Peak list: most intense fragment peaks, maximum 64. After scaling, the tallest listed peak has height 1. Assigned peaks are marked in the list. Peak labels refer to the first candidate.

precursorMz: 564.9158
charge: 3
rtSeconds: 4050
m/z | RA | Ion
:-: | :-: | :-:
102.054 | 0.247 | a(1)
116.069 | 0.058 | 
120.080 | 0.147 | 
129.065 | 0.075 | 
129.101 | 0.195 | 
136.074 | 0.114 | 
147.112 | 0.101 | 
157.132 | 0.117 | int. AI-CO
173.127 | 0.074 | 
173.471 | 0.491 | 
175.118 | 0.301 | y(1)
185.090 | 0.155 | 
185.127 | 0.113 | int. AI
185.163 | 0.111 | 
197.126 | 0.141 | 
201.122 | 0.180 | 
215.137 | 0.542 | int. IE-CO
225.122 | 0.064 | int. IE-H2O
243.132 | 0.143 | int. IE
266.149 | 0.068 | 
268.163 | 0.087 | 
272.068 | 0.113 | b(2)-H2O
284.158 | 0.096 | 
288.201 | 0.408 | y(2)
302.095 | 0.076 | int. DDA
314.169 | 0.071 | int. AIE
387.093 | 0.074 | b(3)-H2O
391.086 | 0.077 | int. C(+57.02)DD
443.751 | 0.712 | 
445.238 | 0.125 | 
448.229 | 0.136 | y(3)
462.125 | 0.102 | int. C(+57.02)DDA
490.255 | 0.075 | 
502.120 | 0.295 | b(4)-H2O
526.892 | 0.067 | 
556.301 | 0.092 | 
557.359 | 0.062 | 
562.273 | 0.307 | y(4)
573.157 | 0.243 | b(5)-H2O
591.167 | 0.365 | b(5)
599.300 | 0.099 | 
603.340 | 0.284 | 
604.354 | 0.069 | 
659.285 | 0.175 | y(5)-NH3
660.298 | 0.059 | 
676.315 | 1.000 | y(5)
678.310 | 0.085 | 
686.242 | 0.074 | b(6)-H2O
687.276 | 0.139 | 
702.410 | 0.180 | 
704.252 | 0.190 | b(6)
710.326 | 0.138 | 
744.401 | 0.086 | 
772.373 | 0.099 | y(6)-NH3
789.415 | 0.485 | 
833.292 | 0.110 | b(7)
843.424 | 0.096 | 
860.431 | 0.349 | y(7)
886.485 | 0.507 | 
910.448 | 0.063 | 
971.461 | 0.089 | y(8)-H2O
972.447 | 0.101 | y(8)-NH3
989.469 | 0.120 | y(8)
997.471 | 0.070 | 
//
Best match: EC(+57.02)DDAIEALNNC(+57.02)IR
Confidence: 99%
Lower-ranked matches: nothing close
Mods: carbamidomethylation on C2 and carbamidomethylation on C12 | Elemental formula: C66H109N21O27S2 | Precursor mass error: +0.7 ppm | Share of listed intensity explained: 52% | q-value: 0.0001 | Neutral mass: 1691.726 Da | Residues the ladder does not order: E1-A5, A8-L9

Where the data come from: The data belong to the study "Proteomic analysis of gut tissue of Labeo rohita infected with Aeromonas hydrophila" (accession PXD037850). In terms of species, the sample is from Labeo rohita. Protein digestion was performed with trypsin. The spectra come from Orbitrap Fusion, and fragmentation was by HCD.